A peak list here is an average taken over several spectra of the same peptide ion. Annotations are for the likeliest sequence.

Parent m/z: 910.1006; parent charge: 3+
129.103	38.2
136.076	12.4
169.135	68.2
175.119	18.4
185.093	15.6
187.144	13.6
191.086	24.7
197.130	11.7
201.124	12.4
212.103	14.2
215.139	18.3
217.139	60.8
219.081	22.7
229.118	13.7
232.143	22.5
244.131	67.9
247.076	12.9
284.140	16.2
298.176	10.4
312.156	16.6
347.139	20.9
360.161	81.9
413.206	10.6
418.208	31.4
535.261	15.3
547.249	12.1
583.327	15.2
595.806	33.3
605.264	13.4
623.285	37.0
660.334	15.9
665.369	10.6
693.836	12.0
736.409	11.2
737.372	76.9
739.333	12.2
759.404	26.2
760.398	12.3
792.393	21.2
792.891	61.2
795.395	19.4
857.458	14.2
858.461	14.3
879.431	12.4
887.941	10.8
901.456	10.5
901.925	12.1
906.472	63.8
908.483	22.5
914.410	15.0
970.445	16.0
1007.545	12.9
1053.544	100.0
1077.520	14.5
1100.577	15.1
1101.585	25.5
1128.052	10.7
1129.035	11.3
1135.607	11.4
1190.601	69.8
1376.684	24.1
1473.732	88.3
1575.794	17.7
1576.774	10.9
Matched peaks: {"y9": 1053.544, "y12": 1473.732, "y12 2+": 737.372, "y10": 1190.601, "y8": 906.472, "y13-NH3 2+": 792.891, "y10 2+": 595.806, "y4": 418.208, "y7": 759.404, "y11": 1376.684, "y2": 232.143, "y13-H2O 2+": 792.393, "y20 3+": 795.395, "y1": 175.119, "PW internal": 284.140, "y6": 660.334, "y7 iso1": 760.398, "y5": 547.249}
Peptide: GMRAPDHKSM(+15.99)QPWHFFVIEGEGR
Match confidence: leaning, 70%
Close rivals: GM(+15.99)RAPDHKSMQPWHFFVIEGEGR - doubtful, 30%
Protein: Putative NAD(P)H nitroreductase YdjA (ydjA, P0ACY1)
Organism: Escherichia coli

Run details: Organism: Escherichia coli. The spectra were recorded with HCD fragmentation.